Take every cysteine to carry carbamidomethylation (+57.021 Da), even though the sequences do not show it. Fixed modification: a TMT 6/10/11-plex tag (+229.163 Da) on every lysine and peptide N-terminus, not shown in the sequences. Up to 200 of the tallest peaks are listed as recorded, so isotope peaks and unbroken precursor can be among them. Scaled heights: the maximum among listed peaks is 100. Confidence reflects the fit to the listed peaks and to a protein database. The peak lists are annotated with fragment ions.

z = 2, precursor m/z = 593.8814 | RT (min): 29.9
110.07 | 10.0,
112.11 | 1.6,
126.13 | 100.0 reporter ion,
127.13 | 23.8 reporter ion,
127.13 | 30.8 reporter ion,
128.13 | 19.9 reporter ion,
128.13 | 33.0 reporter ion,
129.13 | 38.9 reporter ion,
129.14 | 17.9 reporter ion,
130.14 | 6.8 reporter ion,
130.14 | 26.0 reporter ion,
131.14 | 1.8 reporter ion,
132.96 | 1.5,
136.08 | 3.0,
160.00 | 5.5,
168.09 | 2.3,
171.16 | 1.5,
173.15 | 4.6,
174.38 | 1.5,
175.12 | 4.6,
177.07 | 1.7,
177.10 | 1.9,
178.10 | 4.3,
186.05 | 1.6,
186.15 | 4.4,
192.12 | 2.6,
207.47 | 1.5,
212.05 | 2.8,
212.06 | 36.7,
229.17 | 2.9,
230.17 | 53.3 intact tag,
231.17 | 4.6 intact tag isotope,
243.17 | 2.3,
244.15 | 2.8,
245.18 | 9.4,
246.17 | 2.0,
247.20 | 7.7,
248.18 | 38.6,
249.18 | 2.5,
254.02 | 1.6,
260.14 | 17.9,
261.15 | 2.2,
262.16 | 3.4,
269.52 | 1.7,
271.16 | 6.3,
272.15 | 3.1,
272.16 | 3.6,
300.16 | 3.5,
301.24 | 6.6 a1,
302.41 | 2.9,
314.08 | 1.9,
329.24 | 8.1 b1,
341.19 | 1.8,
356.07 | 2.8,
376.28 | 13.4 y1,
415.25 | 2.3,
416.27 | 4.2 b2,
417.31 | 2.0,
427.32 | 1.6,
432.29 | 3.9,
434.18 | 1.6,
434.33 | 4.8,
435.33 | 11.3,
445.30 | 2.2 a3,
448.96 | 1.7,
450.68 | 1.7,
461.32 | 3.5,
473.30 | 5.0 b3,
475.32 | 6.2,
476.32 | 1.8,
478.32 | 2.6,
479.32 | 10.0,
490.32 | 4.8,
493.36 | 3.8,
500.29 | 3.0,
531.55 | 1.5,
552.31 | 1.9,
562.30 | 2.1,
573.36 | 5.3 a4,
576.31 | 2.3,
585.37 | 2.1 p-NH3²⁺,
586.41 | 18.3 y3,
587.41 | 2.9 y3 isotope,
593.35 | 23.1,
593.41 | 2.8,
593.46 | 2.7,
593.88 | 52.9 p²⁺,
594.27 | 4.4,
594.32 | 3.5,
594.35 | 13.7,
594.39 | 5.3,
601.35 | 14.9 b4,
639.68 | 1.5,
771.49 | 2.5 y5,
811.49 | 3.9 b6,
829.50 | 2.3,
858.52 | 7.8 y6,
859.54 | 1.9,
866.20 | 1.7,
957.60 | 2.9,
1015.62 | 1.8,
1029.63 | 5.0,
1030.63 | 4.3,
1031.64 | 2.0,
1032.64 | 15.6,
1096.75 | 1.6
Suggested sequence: VSGQPIK (99%)
PTMs: only the fixed ones
Formula: C48[13C]8H97N11[15N]2O14
Monoisotopic mass: 1185.7487 Da
Precursor error: -0.4 ppm
Matched intensity: 57%
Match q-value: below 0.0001
Protein: Signal recognition particle protein (ffh, Q55311)
Protein positions: 264-270
Precursor neutral mass: 1185.748 Da

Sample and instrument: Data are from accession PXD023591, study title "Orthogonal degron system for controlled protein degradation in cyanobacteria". The sample is from Synechococcus elongatus PCC 7942 = FACHB-805. Conditions of this sample: strain: PCC 7942; method: TMT labelling, nanoLC-MS/MS Q Exactive HF-X, HCD DDA; mixed conditions: uninduced, 2 h induced, 4 h induced degron system (3 replicates each). The proteins had been digested by trypsin.